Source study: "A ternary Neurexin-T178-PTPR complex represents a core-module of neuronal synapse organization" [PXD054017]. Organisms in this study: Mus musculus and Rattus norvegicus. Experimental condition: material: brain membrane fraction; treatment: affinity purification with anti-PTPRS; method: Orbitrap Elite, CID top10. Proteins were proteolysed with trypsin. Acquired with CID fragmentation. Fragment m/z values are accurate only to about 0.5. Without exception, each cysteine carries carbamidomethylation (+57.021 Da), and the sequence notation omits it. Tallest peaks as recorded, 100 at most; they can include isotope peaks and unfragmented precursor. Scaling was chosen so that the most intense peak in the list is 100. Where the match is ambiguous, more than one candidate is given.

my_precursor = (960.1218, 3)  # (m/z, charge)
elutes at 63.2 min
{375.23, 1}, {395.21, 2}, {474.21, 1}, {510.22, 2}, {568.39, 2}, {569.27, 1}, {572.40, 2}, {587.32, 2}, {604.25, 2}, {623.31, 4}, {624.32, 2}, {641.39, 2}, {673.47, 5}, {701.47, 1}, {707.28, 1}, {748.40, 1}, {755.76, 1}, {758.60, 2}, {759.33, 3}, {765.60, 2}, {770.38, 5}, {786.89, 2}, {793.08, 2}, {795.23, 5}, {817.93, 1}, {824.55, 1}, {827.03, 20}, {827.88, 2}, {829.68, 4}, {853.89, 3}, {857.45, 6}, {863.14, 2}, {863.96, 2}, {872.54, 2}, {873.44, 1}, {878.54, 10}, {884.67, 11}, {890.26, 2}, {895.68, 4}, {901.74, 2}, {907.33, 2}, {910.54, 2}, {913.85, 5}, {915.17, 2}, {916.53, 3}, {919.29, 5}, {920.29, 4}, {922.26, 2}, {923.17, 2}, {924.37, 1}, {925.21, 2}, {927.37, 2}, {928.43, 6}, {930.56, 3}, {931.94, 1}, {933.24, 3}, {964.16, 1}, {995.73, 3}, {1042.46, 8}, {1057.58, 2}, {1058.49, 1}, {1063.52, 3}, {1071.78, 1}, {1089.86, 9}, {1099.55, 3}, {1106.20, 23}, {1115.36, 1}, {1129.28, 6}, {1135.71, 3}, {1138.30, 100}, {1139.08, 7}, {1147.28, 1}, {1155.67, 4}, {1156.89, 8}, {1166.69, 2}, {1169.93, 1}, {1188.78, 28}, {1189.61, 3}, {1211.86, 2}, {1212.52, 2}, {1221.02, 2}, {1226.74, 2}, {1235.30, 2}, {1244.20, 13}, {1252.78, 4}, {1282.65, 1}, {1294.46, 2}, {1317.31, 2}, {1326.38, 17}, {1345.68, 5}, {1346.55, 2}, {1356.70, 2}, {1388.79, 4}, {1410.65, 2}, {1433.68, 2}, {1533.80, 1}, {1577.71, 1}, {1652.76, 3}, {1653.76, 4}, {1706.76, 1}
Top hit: INFQTPGMLSHPPIPITDM[+15.9949]AEHMER
Conf.: 0.80
Lower-ranked matches: INFQTPGMLSHPPIPITDMAEHM[+15.9949]ER, probability 0.15
Same sequence; the site is what is uncertain.
Observed mass: 2877.344 Da
Fragment assignments (best match):
587.32 b5-17
604.25 b5
827.03 y14^2+
878.54 y23-18^3+
884.67 y23^3+
895.68 y15^2+
919.29 y7
920.29 y7 iso1
995.73 y17^2+
1089.86 b20^2+ or y19^2+
1135.71 y9
1138.30 y20^2+
1188.78 y21^2+
1226.74 b11
1252.78 y22^2+
1326.38 y23^2+
1345.68 y11
1346.55 y11 iso1
1652.76 y14